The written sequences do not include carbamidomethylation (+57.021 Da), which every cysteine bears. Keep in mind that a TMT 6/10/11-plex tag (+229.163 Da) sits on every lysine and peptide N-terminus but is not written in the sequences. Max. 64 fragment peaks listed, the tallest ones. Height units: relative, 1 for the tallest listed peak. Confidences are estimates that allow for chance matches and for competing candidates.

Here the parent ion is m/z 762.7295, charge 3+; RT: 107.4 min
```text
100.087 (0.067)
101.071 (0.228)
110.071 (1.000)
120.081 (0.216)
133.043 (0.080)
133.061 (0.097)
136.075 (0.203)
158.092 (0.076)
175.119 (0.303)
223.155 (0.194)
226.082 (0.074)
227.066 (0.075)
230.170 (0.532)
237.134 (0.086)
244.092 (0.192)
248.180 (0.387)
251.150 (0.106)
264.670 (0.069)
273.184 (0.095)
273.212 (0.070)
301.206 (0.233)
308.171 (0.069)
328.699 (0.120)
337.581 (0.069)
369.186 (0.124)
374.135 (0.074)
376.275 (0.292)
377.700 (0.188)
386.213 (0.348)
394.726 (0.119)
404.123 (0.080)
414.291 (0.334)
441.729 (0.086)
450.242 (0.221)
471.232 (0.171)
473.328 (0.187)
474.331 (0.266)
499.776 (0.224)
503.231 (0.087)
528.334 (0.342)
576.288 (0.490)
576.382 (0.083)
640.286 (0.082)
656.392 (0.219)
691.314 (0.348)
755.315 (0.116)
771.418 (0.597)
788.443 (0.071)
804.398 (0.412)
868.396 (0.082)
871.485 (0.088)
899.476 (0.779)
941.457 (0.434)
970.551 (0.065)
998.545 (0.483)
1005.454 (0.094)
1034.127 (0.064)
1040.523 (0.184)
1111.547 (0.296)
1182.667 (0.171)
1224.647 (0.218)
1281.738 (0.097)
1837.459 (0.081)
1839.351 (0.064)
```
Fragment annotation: Q immonium 101.07; H immonium 110.07; F immonium 120.08; y1-NH3 158.09; y1 175.12; internal HI-CO 223.16; whole tag 230.17; internal VH 237.13; internal QD 244.09; internal HI 251.15; a1 273.21; b1 301.21; internal AVH 308.17; b2 414.29; y8-CH4SO²⁺ 471.23; y8²⁺ 503.23; b3 528.33; y5-CH4SO 576.29; y5 640.29; b4 656.39; y6-CH4SO 691.31; y6 755.32; b5 771.42; y7-CH4SO 804.40; y7 868.40; a6 871.49; b6 899.48; y8-CH4SO 941.46; a7 970.55; b7 998.55; y8 1005.45; y9-CH4SO 1040.52; b9 1182.67; y11-CH4SO 1224.65; b10 1281.74
First choice: ALNQDQVIAVHIDNGFM(+15.99)R - confident
PTMs: oxidation on M17
Error: -5.4 ppm
Matched intensity: 69%
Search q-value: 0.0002
Protein match: GMP synthase [glutamine-hydrolyzing] (Gmps, Q3THK7)
Position in protein: 259-276
Organism: Mus musculus
Stretches of unproven order: I8-A9, N14-M17

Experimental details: The sample originates from Mus musculus. The sample: material: primary lung fibroblasts; tmt channels: control, hypoosmotic, hyperosmotic, low temperature, high temperature (duplicates) mixed in one run. The protease here was trypsin. Acquisition details: instrument Q Exactive, fragmentation HCD.